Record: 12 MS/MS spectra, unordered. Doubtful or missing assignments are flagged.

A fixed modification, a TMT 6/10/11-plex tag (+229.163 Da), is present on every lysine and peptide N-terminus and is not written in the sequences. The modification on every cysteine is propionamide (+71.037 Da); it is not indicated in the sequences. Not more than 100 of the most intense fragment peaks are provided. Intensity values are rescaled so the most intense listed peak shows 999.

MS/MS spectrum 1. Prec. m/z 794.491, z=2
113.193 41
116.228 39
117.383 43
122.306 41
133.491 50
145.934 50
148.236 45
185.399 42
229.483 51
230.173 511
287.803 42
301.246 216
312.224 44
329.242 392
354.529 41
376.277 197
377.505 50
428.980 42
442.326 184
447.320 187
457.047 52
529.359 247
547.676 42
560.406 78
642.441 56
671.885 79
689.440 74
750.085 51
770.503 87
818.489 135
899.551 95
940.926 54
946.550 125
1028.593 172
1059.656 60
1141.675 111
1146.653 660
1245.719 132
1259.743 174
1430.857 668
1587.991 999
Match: VLSLQEEIAK (firm)
Monoisotopic mass: 1586.9649 Da
Order taken from the database: none
Ion assignments: {"230.173": "intact tag", "301.246": "a1", "329.242": "b1", "376.277": "y1", "442.326": "b2", "447.320": "y2", "529.359": "b3", "560.406": "y3", "642.441": "b4", "689.440": "y4", "770.503": "b5", "818.489": "y5", "899.551": "b6", "946.550": "y6", "1028.593": "b7", "1141.675": "b8", "1146.653": "y8", "1259.743": "y9", "1587.991": "prec"}

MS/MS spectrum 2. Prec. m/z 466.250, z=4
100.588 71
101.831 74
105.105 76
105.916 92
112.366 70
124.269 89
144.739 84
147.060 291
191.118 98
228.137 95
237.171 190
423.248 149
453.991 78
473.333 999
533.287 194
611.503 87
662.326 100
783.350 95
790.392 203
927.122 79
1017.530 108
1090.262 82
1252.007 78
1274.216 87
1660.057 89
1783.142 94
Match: ESSEQVQPTCPK (good)
Monoisotopic mass: 1860.9657 Da
Order taken from the database: E1-S3, V6-Q7, P8-C10, P11-K12
Ion assignments: {"228.137": "QV internal", "237.171": "y2++", "423.248": "y5++", "473.333": "y2", "533.287": "b3", "662.326": "b4", "790.392": "b5", "1017.530": "b7"}

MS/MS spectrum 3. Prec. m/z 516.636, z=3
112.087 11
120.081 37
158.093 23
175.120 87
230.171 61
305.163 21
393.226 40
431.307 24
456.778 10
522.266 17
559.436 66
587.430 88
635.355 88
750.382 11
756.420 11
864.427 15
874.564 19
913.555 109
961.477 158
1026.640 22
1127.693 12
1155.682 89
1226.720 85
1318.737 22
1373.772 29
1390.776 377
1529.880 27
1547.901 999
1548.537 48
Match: KPNDLEAFR (firm)
Monoisotopic mass: 1546.8873 Da
Order taken from the database: none
Ion assignments: {"112.087": "immonium R-NH3", "120.081": "immonium F", "158.093": "y1-NH3", "175.120": "y1", "230.171": "intact tag", "305.163": "y2-NH3", "393.226": "y3", "522.266": "y4", "559.436": "a1", "587.430": "b1", "635.355": "y5", "750.382": "y6", "864.427": "y7", "913.555": "b4", "961.477": "y8", "1026.640": "b5", "1127.693": "a6", "1155.682": "b6", "1226.720": "b7", "1547.901": "prec"}

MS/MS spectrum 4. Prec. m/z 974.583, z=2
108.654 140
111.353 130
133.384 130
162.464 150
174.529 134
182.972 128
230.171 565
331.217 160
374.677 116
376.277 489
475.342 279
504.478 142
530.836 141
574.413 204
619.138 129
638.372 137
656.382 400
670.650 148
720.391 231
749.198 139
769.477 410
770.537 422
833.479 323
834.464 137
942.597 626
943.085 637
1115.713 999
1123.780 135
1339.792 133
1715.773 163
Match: EM[Oxidation]LTLPTFPVVVK (firm)
Monoisotopic mass: 1947.1521 Da
Order taken from the database: E1-T4, P6-F8, P9-V10
Ion assignments: {"230.171": "intact tag", "331.217": "a1", "376.277": "y1", "475.342": "y2", "574.413": "y3", "656.382": "b4-CH4SO", "720.391": "b4", "770.537": "y5", "833.479": "b5", "1115.713": "y8"}

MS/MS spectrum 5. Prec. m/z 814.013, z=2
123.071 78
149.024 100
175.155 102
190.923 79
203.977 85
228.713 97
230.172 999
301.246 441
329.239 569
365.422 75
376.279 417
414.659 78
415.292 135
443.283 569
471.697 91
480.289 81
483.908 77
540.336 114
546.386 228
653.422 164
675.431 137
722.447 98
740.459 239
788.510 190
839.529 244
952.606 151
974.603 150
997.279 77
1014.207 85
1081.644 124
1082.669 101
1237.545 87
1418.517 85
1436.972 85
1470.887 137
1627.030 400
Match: VNPLSVLEAVK (firm)
Monoisotopic mass: 1626.0122 Da
Order taken from the database: A9-V10
Ion assignments: {"230.172": "intact tag", "301.246": "a1", "329.239": "b1", "376.279": "y1", "415.292": "a2", "443.283": "b2", "540.336": "b3", "546.386": "y3", "653.422": "b4", "675.431": "y4", "722.447": "b5-H2O", "740.459": "b5", "788.510": "y5", "839.529": "b6", "952.606": "b7", "974.603": "y7", "1081.644": "b8", "1627.030": "prec"}

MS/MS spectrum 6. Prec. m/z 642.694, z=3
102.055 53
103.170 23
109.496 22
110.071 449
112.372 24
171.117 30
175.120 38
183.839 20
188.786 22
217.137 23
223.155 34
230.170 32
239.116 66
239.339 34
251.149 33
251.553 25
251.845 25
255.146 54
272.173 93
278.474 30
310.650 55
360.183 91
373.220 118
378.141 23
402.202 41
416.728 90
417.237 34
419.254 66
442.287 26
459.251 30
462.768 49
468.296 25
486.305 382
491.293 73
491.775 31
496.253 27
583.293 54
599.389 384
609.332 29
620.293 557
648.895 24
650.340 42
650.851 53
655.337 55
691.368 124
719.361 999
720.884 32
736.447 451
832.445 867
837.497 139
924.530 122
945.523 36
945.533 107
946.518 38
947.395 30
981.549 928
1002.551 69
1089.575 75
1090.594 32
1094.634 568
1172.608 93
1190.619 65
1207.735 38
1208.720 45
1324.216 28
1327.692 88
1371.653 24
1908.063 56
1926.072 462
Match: SCEVIIGSTHILTPR (firm)
Monoisotopic mass: 1925.0607 Da
Order taken from the database: S1-E3
Ion assignments: {"102.055": "immonium E", "110.071": "immonium H", "175.120": "y1", "223.155": "HI-CO internal", "230.170": "intact tag", "239.116": "TH internal", "251.149": "HI internal", "255.146": "y2-NH3", "272.173": "y2", "373.220": "y3", "419.254": "y7++", "462.768": "y8++", "468.296": "y4-H2O", "486.305": "y4", "599.389": "y5", "620.293": "b3", "655.337": "b10-H2O++", "691.368": "a4", "719.361": "b4", "720.884": "b11++", "736.447": "y6", "832.445": "b5", "837.497": "y7", "924.530": "y8", "945.523": "b6", "981.549": "y9", "1002.551": "b7", "1089.575": "b8", "1094.634": "y10", "1172.608": "b9-H2O", "1190.619": "b9", "1327.692": "b10", "1926.072": "prec"}

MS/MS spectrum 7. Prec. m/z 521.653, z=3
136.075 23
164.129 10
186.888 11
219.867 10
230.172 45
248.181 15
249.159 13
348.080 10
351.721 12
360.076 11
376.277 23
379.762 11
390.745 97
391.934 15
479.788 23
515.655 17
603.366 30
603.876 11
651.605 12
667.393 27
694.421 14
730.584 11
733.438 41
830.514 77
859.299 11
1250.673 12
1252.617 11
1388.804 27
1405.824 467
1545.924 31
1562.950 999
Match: QKDQTQK (good)
Monoisotopic mass: 1561.9396 Da
Order taken from the database: K2-D3, T5-Q6
Ion assignments: {"230.172": "intact tag", "376.277": "y1", "479.788": "b4++", "515.655": "prec-H2O+++", "603.366": "y6++", "733.438": "y4", "830.514": "b3", "1562.950": "prec"}

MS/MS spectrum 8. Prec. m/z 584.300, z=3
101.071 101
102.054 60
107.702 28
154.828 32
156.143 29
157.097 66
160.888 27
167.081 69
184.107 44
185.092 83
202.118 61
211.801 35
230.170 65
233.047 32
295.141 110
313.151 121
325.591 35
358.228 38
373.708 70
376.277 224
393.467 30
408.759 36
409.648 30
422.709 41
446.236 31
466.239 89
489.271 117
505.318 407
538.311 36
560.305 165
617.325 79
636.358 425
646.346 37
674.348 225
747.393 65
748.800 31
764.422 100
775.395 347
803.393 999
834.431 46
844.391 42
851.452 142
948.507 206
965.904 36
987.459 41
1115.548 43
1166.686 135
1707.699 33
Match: GAMAGGEPSQMEK (firm)
Monoisotopic mass: 1749.8795 Da
Order taken from the database: G1-A2
Ion assignments: {"101.071": "immonium Q", "102.054": "immonium E", "157.097": "PS-CO internal", "167.081": "PS-H2O internal", "185.092": "PS internal", "230.170": "intact tag", "295.141": "PSQ-H2O internal", "313.151": "PSQ internal", "358.228": "b2", "373.708": "y4-H2O++", "376.277": "y1", "466.239": "y6-NH3++", "489.271": "b3", "505.318": "y2", "560.305": "b4", "617.325": "b5", "636.358": "y3", "674.348": "b6", "747.393": "y4-NH3", "764.422": "y4", "775.395": "a7", "803.393": "b7", "834.431": "y5-NH3", "851.452": "y5", "948.507": "y6", "1115.548": "b10"}

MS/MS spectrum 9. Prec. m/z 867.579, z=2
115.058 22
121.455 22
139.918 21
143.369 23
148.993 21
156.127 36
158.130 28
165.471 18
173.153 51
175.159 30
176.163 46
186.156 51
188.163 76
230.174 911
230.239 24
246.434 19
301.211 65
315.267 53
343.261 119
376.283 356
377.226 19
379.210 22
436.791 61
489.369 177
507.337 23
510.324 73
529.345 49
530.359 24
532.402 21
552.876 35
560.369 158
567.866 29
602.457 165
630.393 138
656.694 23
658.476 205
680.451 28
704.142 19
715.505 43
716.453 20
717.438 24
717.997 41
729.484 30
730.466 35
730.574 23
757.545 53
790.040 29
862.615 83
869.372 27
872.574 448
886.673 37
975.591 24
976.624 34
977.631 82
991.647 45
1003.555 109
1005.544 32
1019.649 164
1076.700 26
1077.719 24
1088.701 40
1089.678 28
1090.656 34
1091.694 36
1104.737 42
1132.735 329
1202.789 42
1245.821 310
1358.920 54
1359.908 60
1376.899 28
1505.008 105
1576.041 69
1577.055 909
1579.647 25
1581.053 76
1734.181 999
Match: AKVDFILLK (firm)
Monoisotopic mass: 1733.1424 Da
Order taken from the database: none
Ion assignments: {"230.174": "intact tag", "301.211": "b1", "376.283": "y1", "436.791": "b4++", "489.369": "y2", "510.324": "b5++", "602.457": "y3", "658.476": "b2", "757.545": "b3", "862.615": "y5", "872.574": "b4", "977.631": "y6", "991.647": "a5", "1019.649": "b5", "1076.700": "y7", "1104.737": "a6", "1132.735": "b6", "1245.821": "b7", "1358.920": "b8", "1734.181": "prec"}

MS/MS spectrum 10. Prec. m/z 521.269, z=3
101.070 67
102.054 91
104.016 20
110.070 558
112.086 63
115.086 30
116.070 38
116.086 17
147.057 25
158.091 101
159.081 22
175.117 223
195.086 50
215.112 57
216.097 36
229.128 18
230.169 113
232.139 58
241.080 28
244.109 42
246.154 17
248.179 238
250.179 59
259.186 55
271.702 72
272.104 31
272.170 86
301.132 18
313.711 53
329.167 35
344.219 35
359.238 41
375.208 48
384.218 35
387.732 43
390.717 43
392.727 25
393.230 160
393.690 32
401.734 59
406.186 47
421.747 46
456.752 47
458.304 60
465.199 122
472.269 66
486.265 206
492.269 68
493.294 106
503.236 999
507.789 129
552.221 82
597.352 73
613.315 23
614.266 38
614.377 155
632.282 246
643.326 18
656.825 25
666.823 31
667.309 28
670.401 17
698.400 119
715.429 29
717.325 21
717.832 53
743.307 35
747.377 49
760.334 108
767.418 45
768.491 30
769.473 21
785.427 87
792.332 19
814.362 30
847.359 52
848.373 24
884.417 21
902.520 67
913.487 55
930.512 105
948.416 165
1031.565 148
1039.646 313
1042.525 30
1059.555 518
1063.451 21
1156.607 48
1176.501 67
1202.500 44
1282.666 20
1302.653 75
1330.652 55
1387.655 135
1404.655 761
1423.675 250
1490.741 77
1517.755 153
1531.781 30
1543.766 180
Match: IRDTSQEPCGR (firm)
Monoisotopic mass: 1560.7881 Da
Order taken from the database: I1-R2
Ion assignments: {"101.070": "immonium Q", "102.054": "immonium E", "112.086": "immonium R-NH3", "158.091": "y1-NH3", "175.117": "y1", "215.112": "y2-NH3", "230.169": "intact tag", "232.139": "y2", "250.179": "b2++", "392.727": "b5-H2O++", "401.734": "b5++", "406.186": "y3", "456.752": "b6-H2O++", "503.236": "y4", "597.352": "b3-NH3", "614.266": "y5-H2O", "614.377": "b3", "632.282": "y5", "656.825": "b9-H2O++", "698.400": "b4-NH3", "715.429": "b4", "743.307": "y6-NH3", "760.334": "y6", "785.427": "b5-NH3", "847.359": "y7", "902.520": "a6", "913.487": "b6-NH3", "930.512": "b6", "948.416": "y8", "1031.565": "a7", "1042.525": "b7-NH3", "1059.555": "b7", "1156.607": "b8", "1302.653": "a9", "1330.652": "b9"}

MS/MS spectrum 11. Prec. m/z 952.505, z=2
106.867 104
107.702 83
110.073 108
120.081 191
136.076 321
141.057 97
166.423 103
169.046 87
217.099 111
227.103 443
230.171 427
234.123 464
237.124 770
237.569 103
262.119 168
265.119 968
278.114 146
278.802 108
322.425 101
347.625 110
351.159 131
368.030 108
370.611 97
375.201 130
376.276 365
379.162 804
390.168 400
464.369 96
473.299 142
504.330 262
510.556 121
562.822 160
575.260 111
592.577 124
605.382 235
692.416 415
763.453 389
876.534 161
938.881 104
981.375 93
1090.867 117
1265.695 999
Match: unidentified

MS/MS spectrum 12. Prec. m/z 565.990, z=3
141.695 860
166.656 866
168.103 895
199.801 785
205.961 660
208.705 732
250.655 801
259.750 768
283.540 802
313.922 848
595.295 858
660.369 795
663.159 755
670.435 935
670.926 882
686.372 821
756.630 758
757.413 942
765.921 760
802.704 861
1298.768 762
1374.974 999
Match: unknown

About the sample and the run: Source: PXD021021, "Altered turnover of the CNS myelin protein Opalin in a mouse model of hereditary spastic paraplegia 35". Species sampled: Mus musculus. Digest: trypsin. Instrument for these spectra: LTQ Orbitrap Velos. Fragment m/z values are singly charged equivalents where a charge could be assigned, and as recorded otherwise.